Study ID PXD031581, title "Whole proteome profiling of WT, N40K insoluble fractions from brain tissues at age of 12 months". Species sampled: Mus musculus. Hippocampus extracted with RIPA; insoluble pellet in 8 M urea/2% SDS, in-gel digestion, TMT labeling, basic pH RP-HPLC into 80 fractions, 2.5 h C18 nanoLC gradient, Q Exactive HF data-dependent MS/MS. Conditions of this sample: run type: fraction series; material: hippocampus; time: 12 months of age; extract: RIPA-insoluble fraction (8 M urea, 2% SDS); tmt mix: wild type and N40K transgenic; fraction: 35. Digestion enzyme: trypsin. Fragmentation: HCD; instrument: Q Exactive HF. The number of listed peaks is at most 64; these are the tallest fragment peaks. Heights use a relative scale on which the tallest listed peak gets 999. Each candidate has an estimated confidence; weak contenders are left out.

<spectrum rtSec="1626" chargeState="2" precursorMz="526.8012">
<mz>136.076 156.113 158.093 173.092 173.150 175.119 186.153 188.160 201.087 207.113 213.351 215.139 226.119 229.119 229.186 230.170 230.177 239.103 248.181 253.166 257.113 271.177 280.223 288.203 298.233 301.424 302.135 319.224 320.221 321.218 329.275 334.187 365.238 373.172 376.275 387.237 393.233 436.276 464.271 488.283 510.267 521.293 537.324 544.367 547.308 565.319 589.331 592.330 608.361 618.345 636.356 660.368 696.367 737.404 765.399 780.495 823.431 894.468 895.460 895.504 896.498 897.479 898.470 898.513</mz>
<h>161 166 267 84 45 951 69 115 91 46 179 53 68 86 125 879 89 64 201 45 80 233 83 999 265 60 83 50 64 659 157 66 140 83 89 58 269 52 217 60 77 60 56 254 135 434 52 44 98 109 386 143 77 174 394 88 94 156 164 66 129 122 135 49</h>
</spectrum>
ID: [TMT6plex]-YATAEIR (99%)
Mods: a TMT 6/10/11-plex tag on the N-terminus
Chemical formula: C44[13C]4H78N11[15N]O14
Precursor mass error: +1.3 ppm
Matched intensity: 59%
Backbone bonds with an ion: 6 of 6
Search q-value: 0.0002
From protein: Ganglioside-induced differentiation-associated protein 1-like 1 (Gdap1l1, Q8VE33)
Position in protein: 179-185
Protein's organism: Mus musculus
Marked peaks:
- 136.076: immonium Y
- 158.093: y1-NH3
- 173.092: internal-AT
- 175.119: y1
- 201.087: internal-AE
- 230.170: intact tag
- 271.177: y2-NH3
- 288.203: y2
- 302.135: internal-TAE
- 365.238: a1
- 373.172: internal-ATAE
- 393.233: b1
- 436.276: a2
- 464.271: b2
- 488.283: y4
- 537.324: a3
- 547.308: b3-H2O
- 565.319: b3
- 589.331: y5
- 608.361: a4
- 618.345: b4-H2O
- 636.356: b4
- 660.368: y6
- 737.404: a5
- 765.399: b5